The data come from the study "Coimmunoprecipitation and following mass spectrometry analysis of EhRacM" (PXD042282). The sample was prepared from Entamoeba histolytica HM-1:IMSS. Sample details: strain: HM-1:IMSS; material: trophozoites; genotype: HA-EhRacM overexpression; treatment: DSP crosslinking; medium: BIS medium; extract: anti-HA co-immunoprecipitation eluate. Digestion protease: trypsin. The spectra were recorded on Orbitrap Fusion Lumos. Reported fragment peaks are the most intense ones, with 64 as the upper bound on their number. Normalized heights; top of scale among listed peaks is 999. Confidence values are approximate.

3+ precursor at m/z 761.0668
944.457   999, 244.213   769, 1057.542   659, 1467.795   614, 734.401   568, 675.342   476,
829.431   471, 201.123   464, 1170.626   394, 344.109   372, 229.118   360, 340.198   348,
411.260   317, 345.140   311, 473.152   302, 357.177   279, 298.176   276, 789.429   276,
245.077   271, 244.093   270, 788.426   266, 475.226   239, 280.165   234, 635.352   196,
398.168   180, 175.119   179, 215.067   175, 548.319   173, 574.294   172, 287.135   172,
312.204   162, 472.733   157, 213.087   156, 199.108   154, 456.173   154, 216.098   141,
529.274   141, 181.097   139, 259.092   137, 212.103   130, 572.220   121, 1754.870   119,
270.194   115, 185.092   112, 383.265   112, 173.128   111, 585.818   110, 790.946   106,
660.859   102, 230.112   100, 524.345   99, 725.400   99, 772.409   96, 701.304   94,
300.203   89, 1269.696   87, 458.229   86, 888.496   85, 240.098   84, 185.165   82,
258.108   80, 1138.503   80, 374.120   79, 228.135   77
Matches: {"VEQTNEIPTVIIN[Deamidated]GHSPLYR": "99%"}
Mods: deamidation on N13
Elemental formula: C101H161N27O33
Precursor mass error: +1.6 ppm
Cleavages seen: 14 of 19
Taxon: Entamoeba histolytica
Observed mass: 2280.179 Da
Residues the ladder does not order: V1-E2, N5-E6, P8-T9, P17-Y19
Ions assigned: [(175.119, "y1"), (548.319, "y4"), (635.352, "y5"), (772.409, "y6"), (829.431, "y7"), (944.457, "y8"), (472.733, "y8^2+"), (1057.542, "y9"), (529.274, "y9^2+"), (1170.626, "y10"), (585.818, "y10^2+"), (1269.696, "y11"), (1467.795, "y13"), (734.401, "y13^2+"), (790.946, "y14^2+"), (229.118, "b2"), (357.177, "b3"), (458.229, "b4"), (701.304, "b6"), (725.400, "y13-18^2+"), (201.123, "a2"), (181.097, "internal PT-18"), (185.092, "internal SP"), (199.108, "internal PT"), (212.103, "internal QT-18"), (216.098, "internal TN"), (230.112, "internal QT"), (240.098, "internal EQ-18"), (244.093, "internal NE"), (258.108, "internal EQ"), (280.165, "internal PTV-18"), (298.176, "internal PTV"), (345.140, "internal TNE"), (411.260, "internal IPTV"), (524.345, "internal PTVII")]